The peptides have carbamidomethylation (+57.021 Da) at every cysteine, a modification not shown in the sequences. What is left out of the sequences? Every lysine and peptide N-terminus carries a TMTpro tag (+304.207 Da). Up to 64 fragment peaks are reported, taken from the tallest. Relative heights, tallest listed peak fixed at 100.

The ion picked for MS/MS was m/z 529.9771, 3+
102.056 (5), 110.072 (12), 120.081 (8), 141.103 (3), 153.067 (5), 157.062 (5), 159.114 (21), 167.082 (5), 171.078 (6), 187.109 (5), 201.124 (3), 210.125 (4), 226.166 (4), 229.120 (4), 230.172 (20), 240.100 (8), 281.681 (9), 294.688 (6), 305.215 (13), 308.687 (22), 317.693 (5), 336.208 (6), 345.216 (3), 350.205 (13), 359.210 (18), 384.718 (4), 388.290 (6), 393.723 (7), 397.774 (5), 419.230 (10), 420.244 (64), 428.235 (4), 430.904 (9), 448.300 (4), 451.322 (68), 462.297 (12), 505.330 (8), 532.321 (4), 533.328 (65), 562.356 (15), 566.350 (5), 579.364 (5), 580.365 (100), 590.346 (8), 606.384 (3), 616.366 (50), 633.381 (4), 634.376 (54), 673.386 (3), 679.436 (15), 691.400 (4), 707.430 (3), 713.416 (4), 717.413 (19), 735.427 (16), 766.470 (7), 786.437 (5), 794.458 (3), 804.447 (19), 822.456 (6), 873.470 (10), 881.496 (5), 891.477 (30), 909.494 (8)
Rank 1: DLTTSSVEK (0.99)
Modified residues: only the fixed ones
Elemental formula: C56[13C]14H120N12[15N]4O24
Theoretical neutral mass: 1586.9012 Da
Error: +5.2 ppm
Bond coverage: 8 of 8
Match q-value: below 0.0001
Protein match: Microtubule-associated protein 1B (Map1b, P14873)
Location: 1846-1854
Fragment assignments:
ion	m/z
y1+	451.322
y1++	226.166
y2+	580.365
y3+	679.436
y4+	766.470
b1+	420.244
b2+	533.328
b3+	634.376
b4+	735.427
b5+	822.456
b6+	909.494
y2-H2O+	562.356
y2-H2O++	281.681
b3-H2O+	616.366
b4-H2O+	717.413
b5-H2O+	804.447
b6-H2O+	891.477
a2+	505.330
a3+	606.384
a4+	707.430
a6+	881.496
precursor++	794.458
int. SV-CO	159.114
int. SV	187.109
int. VE-CO	201.124
int. VE	229.120
immonium E	102.056
cleaved tag	305.215

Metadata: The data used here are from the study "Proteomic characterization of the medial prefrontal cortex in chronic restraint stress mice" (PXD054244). Origin (species): Mus musculus. Experimental condition: material: medial prefrontal cortex. Protease used: trypsin. The mass spectrometer used for acquisition was Orbitrap Fusion Lumos.